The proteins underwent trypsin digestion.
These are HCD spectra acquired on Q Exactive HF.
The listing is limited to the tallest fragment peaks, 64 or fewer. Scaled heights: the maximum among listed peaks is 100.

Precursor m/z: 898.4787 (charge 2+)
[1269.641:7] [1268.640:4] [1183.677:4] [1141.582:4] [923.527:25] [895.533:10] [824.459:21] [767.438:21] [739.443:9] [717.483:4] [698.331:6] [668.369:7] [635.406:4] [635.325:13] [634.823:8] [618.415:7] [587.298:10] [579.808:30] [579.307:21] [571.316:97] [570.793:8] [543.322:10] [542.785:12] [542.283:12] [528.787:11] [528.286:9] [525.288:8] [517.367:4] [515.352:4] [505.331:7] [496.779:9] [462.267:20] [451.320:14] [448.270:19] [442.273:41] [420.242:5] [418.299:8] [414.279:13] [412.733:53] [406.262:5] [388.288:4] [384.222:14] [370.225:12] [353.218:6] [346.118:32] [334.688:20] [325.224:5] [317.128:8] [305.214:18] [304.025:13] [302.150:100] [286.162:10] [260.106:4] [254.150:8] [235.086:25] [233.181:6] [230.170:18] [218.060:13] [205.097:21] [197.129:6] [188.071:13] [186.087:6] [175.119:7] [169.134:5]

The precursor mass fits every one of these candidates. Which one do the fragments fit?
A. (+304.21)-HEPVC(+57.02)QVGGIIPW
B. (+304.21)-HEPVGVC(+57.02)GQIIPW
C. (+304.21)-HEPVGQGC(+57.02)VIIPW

Choice B, (+304.21)-HEPVGVC(+57.02)GQIIPW. Ion matches (b and y): 8 for A, 13 for B and 9 for C.

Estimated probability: 99%
Peak annotations: 205.097 y1; 302.150 y2; 442.273 b1; 571.316 b2; 668.369 b3; 767.438 b4; 824.459 b5; 923.527 b6; 462.267 b6^2+; 542.283 b7^2+; 570.793 b8^2+; 1268.640 b9; 634.823 b9^2+; 414.279 a1; 543.322 a2; 739.443 a4; 895.533 a6; 169.134 internal PV-CO; 186.087 internal GQ; 197.129 internal PV; 218.060 internal C(+57.02)G; 254.150 internal PVG; 260.106 internal VC(+57.02); 317.128 internal GVC(+57.02); 346.118 internal C(+57.02)GQ; 353.218 internal PVGV; 305.214 tag ion; 542.785 b7^2+ iso1; 1269.641 b9 iso1